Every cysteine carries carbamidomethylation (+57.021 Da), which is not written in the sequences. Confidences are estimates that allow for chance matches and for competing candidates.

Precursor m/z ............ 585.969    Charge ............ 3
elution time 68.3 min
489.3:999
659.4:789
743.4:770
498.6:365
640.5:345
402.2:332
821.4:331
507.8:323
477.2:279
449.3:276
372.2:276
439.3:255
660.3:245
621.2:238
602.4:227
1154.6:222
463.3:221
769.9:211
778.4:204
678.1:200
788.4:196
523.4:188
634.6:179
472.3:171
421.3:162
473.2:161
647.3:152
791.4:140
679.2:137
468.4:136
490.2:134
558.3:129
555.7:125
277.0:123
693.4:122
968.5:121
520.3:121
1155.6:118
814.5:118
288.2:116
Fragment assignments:
- y2, 288.2
- y3, 402.2
- y4, 489.3
- y5, 602.4
- y6, 659.4
- y7, 788.4
- y8++, 468.4
- y12++, 640.5
- y14++, 778.4
- b4, 477.2
- b6, 693.4
- b8, 821.4
- b9, 968.5
- b11, 1154.6
- b12++, 634.6
- b13++, 678.1
- b15++, 791.4
- y4-NH3, 472.3
- y10-H2O++, 523.4
- y4 M+1, 490.2
- y6 M+1, 660.3
- b11 M+1, 1155.6
Peptide candidates:
1) LSYISEGAFEGLSNLR (prob. 99%)
Calculated monoisotopic mass: 1754.8839 Da; Intensity explained: 58%; Bonds covered: 11 of 15; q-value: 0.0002; Protein's organism: Mus musculus; Neutral mass: 1754.885 Da; Residues the ladder does not order: L1-S2, Y3-I4, S5-E6, G7-A8

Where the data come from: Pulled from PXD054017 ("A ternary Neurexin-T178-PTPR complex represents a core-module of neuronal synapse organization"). The study covers Mus musculus and Rattus norvegicus. Experimental condition: material: brain membrane fraction; treatment: affinity purification with anti-NRX1-3; method: Orbitrap Elite, CID top10. Digestion protease: trypsin. How were the ions fragmented? By CID. Low-resolution MS/MS; allow 0.5 m/z on fragment masses.